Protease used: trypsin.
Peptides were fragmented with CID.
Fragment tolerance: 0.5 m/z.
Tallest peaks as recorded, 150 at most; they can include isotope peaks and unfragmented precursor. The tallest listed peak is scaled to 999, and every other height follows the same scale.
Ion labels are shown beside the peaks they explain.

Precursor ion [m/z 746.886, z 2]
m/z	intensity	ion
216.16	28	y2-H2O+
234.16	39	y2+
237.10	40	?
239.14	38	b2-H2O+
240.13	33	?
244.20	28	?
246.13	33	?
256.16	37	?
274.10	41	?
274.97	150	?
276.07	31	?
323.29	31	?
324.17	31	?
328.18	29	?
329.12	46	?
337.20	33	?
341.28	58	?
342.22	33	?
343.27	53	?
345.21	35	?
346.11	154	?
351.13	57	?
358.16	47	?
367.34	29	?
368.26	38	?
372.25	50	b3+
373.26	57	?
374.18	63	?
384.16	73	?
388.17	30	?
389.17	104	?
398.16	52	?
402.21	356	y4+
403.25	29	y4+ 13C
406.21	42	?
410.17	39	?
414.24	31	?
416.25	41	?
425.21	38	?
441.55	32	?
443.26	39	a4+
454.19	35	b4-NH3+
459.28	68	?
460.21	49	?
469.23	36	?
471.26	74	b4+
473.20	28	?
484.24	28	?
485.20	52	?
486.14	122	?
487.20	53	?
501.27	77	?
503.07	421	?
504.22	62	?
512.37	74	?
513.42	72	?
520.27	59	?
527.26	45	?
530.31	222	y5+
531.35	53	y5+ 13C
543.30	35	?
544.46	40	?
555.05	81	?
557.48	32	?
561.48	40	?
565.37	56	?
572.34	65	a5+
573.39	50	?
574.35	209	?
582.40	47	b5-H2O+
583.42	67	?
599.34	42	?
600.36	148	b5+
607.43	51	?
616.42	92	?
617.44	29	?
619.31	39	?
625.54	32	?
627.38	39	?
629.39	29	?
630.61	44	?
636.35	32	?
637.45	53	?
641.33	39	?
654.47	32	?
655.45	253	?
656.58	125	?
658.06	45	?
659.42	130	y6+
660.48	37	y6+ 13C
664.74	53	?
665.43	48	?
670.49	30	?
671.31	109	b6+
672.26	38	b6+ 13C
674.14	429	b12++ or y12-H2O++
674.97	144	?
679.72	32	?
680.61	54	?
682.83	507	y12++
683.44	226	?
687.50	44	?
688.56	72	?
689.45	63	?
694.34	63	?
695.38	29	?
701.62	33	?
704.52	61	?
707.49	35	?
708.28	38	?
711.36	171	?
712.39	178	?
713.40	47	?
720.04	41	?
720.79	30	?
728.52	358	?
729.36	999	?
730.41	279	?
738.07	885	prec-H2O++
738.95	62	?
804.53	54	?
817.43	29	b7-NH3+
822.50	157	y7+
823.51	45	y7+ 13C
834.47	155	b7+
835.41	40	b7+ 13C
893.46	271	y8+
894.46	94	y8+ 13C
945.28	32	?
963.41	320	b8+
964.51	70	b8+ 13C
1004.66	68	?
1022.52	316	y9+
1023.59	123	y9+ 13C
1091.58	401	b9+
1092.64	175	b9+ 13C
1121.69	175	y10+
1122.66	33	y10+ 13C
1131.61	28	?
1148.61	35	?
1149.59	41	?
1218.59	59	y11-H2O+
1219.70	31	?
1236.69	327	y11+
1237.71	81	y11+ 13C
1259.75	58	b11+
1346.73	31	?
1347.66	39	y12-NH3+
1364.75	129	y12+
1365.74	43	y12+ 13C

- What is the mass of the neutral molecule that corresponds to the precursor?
  1491.757 Da, where the mass equals 2 times (m/z − 1.00728).

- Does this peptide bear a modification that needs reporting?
  None to report.

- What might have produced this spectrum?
  KQDVEAYEKPASK
Chance of being right: 0.99

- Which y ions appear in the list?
  y2, y4, y5, y6, y7, y8, y9, y10, y11 and y12.

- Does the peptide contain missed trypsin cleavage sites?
  1 in total, after K1.

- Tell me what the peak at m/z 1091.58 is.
  m/z 1091.58 is due to b9+, that is, the first 9 residues (KQDVEAYEK), charge 1+.